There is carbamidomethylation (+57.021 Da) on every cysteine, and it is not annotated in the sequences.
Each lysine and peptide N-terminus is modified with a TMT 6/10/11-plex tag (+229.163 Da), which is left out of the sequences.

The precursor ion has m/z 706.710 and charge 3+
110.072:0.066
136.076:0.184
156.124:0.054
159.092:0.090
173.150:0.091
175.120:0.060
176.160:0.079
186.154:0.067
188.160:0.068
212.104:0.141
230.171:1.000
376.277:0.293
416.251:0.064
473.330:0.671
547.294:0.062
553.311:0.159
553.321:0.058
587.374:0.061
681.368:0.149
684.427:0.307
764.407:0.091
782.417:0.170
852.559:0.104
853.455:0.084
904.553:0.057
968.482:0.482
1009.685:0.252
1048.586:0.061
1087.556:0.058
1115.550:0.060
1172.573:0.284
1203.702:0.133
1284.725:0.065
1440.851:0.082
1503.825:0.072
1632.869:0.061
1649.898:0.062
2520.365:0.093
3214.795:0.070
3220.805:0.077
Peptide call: WHQTADFGYVPNPK
Confidence: very high
PTMs: only the fixed ones
Elemental formula: C94[13C]8H146N22[15N]2O25
Matched intensity: 72%
Bond coverage: 12 of 13
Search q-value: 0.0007
Organism: Homo sapiens
Assignments:
| m/z | ion |
|---|---|
| 110.072 | imm(H) |
| 136.076 | imm(Y) |
| 159.092 | imm(W) |
| 212.104 | internal-PN |
| 230.171 | cleaved tag |
| 376.277 | y1 |
| 416.251 | b1 |
| 473.330 | y2 |
| 553.311 | b2 |
| 587.374 | y3 |
| 681.368 | b3 |
| 684.427 | y4 |
| 764.407 | b4-H2O |
| 782.417 | b4 |
| 853.455 | b5 |
| 968.482 | b6 |
| 1087.556 | a7 |
| 1115.550 | b7 |
| 1172.573 | b8 |

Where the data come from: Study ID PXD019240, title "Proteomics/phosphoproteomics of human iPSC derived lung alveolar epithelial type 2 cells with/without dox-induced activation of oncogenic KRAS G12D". Sampled organism(s): Homo sapiens. Recorded for this sample: strain: iPSC line with NKX2-1 GFP and SFTPC tdTomato reporters; material: iPSC-derived alveolar epithelial type 2 cells; genotype: doxycycline-inducible KRAS G12D in AAVS1; extract: whole proteome; tmt mix: doxycycline vs vehicle. Digest: trypsin. Spectrometer: Q Exactive HF-X. Fragment peaks have been charge-reduced to 1+ wherever their charge could be determined.